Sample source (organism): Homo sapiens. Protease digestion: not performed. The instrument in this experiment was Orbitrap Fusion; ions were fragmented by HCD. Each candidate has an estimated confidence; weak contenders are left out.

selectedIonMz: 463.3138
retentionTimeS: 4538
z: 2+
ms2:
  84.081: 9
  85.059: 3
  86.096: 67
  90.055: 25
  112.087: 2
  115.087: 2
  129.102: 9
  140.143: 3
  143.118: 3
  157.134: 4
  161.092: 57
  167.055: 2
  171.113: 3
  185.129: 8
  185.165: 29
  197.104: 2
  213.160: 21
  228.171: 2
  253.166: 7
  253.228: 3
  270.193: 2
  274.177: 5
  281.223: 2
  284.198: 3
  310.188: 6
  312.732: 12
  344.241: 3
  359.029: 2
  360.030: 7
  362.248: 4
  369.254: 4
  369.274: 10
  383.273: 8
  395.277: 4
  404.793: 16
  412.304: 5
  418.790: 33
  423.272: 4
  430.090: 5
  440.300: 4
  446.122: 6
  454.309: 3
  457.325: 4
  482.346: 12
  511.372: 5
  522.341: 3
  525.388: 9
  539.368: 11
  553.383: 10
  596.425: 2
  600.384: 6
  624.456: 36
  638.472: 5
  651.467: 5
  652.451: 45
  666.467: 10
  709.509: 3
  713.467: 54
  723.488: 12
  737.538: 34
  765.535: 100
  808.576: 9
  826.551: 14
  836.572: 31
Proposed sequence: VLLRGLLAA
Reliability: 99%
Alternative assignments: nothing close
Mods: none
Bond coverage: 8 of 8
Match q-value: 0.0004
Protein match: Integrator complex subunit 5 (INTS5, Q6P9B9)
Residues: 876-884
Order taken from the database: none
Matched peaks: 86.096 is immonium L/I | 90.055 is y1 | 112.087 is immonium R-NH3 | 143.118 is internal-GL-CO | 157.134 is internal-LA-CO | 161.092 is y2 | 171.113 is internal-GL | 185.129 is internal-LA | 185.165 is a2 | 213.160 is b2 | 270.193 is internal-LR | 274.177 is y3 | 284.198 is internal-GLL | 383.273 is b7(2+) | 418.790 is b8(2+) | 440.300 is internal-LLRG | 454.309 is parent-H2O(2+) | 482.346 is b4 | 511.372 is a5 | 522.341 is b5-NH3 | 539.368 is b5 | 600.384 is y6 | 624.456 is a6 | 652.451 is b6 | 713.467 is y7 | 737.538 is a7 | 765.535 is b7 | 808.576 is a8 | 826.551 is y8 | 836.572 is b8